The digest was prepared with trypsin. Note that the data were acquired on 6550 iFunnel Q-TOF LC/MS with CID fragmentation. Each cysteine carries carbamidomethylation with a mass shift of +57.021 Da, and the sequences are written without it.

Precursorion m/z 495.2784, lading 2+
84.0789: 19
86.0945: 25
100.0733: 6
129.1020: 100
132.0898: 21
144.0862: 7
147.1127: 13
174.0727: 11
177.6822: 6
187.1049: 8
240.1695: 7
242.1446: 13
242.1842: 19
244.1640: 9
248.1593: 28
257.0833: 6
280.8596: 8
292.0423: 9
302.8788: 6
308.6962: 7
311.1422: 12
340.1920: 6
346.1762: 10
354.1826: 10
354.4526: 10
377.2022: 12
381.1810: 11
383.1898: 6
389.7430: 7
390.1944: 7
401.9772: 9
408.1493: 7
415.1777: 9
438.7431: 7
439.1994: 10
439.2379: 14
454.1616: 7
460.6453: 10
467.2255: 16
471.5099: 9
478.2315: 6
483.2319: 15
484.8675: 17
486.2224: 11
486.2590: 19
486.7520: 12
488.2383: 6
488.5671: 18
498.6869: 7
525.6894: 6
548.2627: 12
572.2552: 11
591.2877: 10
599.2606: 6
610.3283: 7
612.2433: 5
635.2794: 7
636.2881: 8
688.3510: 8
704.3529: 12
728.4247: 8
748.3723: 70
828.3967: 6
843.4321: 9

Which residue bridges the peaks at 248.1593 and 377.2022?
The spacing of 129.0429 matches glutamate (E), whose residue mass is 129.0426.

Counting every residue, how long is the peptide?
Peptide length = 8 residues.

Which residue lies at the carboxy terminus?
The residue is lysine (K).

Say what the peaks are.
147.1127 → y1 +K
248.1593 → y2 +T
377.2022 → y3 +E
635.2794 → y5 +EE
748.3723 → y6 +I
438.7431 → y7++ +K
242.1842 → b2 +IK
843.4321 → b7
129.1020 → y1-H2O
488.2383 → y4-H2O
86.0945 → immonium L/I

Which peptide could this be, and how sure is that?
IKIEEETK (prob. 85%); or other (prob. 15%)

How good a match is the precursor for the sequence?
The calculated value is m/z 495.2793, and the resulting error is -1.8 ppm.

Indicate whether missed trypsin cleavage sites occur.
The peptide has 1, after K2.